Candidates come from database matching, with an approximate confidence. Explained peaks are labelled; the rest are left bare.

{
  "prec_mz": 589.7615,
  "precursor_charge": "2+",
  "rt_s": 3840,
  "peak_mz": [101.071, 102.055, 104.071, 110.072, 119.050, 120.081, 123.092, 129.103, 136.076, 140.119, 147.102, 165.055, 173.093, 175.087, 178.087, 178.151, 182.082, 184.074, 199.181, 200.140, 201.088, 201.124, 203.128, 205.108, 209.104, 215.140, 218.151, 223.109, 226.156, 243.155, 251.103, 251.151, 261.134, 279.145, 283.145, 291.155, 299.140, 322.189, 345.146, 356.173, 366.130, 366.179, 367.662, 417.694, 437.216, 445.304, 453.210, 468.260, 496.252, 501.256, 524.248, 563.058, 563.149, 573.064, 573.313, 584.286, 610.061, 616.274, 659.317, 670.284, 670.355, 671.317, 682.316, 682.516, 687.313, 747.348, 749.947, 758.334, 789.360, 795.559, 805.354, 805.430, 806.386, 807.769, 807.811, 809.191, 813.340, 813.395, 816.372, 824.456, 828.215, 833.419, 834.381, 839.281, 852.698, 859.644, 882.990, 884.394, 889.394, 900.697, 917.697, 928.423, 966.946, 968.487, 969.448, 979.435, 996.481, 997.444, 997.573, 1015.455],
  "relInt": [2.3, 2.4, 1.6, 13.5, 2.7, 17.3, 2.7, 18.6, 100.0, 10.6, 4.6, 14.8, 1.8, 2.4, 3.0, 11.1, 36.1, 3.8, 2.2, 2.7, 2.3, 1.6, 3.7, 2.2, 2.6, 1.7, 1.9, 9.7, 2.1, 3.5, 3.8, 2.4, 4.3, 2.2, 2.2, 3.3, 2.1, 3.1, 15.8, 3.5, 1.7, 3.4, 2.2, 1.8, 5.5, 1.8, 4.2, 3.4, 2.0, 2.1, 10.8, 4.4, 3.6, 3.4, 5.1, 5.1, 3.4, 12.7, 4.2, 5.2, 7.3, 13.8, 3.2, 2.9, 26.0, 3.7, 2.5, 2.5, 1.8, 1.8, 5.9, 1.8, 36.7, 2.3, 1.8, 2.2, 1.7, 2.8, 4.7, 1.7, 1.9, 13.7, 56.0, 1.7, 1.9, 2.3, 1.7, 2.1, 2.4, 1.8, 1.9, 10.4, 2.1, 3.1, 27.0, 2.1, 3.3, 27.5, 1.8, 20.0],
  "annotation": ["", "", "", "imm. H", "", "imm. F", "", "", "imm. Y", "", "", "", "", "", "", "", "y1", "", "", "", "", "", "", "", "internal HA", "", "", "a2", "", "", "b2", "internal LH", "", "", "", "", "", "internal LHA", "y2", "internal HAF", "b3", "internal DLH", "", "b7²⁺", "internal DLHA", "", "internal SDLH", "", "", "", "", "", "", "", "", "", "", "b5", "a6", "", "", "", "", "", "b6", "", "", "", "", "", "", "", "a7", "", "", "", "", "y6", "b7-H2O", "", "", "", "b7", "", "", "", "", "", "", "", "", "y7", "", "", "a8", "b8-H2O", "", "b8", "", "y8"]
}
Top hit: YSDLHAFYY [0.99]
PTMs: none | Chemical formula: C58H71N11O16 | Theoretical neutral mass: 1177.5080 Da | Mass error: +0.4 ppm | Intensity explained: 63% | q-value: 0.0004 | From protein: Glycoprotein endo-alpha-1,2-mannosidase-like protein (MANEAL, Q5VSG8) | Location: 102-110 | Observed mass: 1177.508 Da

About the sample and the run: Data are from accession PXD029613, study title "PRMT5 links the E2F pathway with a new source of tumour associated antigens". This sample is of Homo sapiens origin. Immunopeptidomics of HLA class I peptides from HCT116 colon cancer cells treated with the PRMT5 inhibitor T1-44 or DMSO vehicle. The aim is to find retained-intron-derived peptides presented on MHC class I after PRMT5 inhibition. The sample: strain: HCT116; material: colon cancer cells. Prep note: protease digestion skipped. Measurements were performed with Orbitrap Fusion Lumos as the instrument.